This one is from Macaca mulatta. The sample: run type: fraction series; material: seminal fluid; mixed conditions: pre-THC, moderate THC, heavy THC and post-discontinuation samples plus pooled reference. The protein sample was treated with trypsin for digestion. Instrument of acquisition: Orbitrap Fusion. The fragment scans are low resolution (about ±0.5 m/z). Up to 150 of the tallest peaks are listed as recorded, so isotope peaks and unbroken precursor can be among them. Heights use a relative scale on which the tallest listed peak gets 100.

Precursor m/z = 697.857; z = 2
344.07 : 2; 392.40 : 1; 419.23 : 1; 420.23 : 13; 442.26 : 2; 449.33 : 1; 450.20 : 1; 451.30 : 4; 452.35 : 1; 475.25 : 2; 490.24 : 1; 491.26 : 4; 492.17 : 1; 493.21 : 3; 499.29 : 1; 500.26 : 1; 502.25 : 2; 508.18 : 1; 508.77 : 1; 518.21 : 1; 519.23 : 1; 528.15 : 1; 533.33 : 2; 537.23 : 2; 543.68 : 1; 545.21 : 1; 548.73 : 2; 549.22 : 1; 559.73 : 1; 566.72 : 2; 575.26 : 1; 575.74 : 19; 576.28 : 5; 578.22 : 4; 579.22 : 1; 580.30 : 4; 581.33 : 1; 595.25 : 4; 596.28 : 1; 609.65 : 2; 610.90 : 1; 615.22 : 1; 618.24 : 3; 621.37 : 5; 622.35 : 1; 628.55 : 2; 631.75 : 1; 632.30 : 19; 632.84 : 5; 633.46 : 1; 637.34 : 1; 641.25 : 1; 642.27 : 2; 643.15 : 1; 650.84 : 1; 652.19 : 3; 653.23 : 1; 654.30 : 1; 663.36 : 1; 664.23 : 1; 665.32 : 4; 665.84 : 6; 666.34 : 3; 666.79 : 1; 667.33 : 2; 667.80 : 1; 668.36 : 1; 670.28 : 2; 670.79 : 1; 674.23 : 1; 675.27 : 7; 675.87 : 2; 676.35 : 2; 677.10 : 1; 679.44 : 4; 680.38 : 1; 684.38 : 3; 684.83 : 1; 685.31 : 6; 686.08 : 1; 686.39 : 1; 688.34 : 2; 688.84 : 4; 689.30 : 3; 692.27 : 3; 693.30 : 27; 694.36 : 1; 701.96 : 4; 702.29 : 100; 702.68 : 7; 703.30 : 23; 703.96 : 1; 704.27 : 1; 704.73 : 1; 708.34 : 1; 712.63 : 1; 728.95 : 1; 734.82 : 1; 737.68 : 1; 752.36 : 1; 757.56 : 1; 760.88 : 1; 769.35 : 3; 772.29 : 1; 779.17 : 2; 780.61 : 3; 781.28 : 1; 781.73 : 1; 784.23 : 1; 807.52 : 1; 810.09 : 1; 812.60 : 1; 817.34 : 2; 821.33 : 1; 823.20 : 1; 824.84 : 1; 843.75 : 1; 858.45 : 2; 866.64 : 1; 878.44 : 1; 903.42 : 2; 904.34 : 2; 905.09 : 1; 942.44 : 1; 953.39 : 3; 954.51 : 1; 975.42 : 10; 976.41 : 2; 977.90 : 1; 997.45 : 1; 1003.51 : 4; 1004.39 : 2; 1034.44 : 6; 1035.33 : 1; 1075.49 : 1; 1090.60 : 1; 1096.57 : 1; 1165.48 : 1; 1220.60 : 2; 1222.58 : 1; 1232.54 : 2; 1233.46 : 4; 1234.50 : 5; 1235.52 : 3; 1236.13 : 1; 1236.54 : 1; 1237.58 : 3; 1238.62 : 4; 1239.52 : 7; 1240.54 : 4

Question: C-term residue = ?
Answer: Arginine, R.

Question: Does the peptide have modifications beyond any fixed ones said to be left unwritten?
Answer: Reportable modification: yes; a TMTpro tag on the N-terminus.

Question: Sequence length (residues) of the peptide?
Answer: 9 residues.

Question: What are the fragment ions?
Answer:
- 420.23: b1+
- 491.26: b2+
- 578.22: b3+
- 579.22: b3+ 13C
- 665.32: a4+
- 675.27: b4-H2O+
- 685.31: y5-NH3+
- 688.84: parent-H2O++
- 693.30: b4+
- 694.36: b4+ 13C
- 702.29: y5+
- 904.34: y7+
- 975.42: y8+
- 976.41: y8+ 13C
- 1034.44: b7+
- 1035.33: b7+ 13C
- 1220.60: b8+

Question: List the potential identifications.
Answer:
1. [TMTpro]-DASDPLMWR (almost certain, 99%)

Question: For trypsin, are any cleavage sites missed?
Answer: It has none.

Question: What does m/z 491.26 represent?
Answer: m/z 491.26, ion b2+, the first 2 residues (DA), charge 1+.

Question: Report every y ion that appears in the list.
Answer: y5, y7 and y8.